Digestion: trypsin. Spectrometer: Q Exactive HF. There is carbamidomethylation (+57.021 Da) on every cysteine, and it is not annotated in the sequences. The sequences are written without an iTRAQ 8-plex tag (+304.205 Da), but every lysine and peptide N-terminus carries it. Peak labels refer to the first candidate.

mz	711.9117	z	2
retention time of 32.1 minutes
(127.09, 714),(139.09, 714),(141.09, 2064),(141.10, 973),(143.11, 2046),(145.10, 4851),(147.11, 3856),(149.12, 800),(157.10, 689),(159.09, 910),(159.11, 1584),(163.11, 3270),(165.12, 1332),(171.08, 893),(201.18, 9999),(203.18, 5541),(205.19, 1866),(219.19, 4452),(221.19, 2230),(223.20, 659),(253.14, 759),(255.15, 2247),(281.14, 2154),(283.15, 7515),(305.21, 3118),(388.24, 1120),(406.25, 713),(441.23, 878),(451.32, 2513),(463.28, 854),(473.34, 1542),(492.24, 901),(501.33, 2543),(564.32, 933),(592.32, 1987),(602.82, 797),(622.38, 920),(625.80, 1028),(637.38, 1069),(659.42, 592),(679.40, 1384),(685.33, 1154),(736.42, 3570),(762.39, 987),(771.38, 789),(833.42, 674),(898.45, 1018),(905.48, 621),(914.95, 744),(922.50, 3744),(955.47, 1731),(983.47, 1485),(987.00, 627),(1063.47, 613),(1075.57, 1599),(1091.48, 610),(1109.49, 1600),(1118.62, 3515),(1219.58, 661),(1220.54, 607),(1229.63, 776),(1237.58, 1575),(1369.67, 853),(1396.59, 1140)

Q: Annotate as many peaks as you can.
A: 451.32 is y1, 622.38 is y3, 679.40 is y4, 736.42 is y5, 922.50 is y6, 501.33 is b2, 905.48 is y6-17, 473.34 is a2, 659.42 is a3, 159.09 is W immonium, 305.21 is whole tag

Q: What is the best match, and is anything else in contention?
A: PVWGGGNK, probable, 90%